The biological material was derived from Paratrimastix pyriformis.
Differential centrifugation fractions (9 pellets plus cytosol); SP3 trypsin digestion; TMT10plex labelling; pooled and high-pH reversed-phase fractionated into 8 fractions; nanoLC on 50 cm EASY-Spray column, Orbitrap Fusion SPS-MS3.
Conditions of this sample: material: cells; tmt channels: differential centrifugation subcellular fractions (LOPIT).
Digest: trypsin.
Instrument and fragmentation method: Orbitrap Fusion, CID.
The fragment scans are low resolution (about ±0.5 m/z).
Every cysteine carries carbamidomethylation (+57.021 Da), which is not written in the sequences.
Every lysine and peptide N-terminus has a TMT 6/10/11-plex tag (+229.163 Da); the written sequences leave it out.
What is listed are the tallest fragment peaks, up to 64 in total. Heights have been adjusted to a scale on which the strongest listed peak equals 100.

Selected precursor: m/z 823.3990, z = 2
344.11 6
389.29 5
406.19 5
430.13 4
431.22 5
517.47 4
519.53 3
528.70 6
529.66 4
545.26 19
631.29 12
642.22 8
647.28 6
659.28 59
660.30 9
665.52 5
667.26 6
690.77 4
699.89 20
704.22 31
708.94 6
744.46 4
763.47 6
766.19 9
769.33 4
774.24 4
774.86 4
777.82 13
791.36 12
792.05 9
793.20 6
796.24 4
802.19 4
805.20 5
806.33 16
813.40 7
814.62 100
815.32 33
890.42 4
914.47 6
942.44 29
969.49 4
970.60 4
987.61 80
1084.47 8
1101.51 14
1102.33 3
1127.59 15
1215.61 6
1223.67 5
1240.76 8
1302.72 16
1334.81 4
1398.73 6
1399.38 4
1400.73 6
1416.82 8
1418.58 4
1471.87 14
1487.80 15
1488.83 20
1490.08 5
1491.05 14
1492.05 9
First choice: NSNNPGEGGAICAR - 99%
Elemental formula: C62[13C]4H109N22[15N]O24S
Theoretical neutral mass: 1644.7841 Da
Precursor mass error: -0.4 ppm
Share of listed intensity explained: 68%
Cleavages seen: 12 of 13
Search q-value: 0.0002
Source protein: Right handed beta helix domain-containing protein (PAPYR_5482, A0ABQ8ULA3)
Position in protein: 878-891
Species: Paratrimastix pyriformis
Order not fixed by the main ion series: G9-A10
Assigned peaks:
m/z 344.11: b1
m/z 389.29: y3-17
m/z 406.19: y3
m/z 431.22: b2
m/z 517.47: a3
m/z 545.26: b3
m/z 631.29: a4
m/z 642.22: b4-17
m/z 647.28: y6
m/z 659.28: b4
m/z 660.30: b4 13C
m/z 704.22: y7
m/z 813.40: b6
m/z 814.62: precursor-18^2+
m/z 815.32: precursor-17^2+
m/z 890.42: y9
m/z 914.47: a7
m/z 942.44: b7
m/z 969.49: y10-18
m/z 987.61: y10
m/z 1084.47: y11-17
m/z 1101.51: y11
m/z 1102.33: y11 13C
m/z 1127.59: b10
m/z 1215.61: y12
m/z 1223.67: b11-17
m/z 1240.76: b11
m/z 1302.72: y13
m/z 1400.73: b12
m/z 1471.87: b13